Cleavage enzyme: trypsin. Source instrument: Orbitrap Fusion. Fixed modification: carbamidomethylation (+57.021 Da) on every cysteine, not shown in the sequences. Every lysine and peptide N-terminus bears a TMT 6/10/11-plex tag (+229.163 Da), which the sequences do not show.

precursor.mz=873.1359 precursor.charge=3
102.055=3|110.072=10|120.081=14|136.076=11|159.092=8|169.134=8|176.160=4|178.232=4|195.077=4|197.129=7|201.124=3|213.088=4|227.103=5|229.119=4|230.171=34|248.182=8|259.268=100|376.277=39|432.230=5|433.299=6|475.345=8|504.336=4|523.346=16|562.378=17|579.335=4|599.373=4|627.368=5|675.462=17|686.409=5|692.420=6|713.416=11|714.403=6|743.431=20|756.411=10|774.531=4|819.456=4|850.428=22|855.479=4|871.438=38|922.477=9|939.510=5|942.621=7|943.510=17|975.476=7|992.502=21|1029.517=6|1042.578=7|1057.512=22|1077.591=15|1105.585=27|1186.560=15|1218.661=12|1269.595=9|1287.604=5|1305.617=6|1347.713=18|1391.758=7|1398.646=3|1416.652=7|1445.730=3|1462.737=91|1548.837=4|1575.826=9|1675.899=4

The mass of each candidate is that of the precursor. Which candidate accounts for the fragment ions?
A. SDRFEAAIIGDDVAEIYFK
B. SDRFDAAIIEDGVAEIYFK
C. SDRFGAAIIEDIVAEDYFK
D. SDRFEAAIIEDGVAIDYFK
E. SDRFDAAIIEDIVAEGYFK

Best fit: E

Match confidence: 99%
Annotation:
| m/z | ion |
|---|---|
| 102.055 | Imm-E |
| 120.081 | Imm-F |
| 136.076 | Imm-Y |
| 201.124 | int(DI-28) |
| 229.119 | int(DI) |
| 230.171 | intact tag |
| 376.277 | y1 |
| 432.230 | b2 |
| 523.346 | y2 |
| 686.409 | y3 |
| 743.431 | y4 |
| 850.428 | b5 |
| 943.510 | y6 |
| 975.476 | b7-17 |
| 992.502 | b7 |
| 1042.578 | y7 |
| 1077.591 | a8 |
| 1105.585 | b8 |
| 1218.661 | b9 |
| 1347.713 | b10 |
| 1462.737 | b11 |
| 1575.826 | b12 |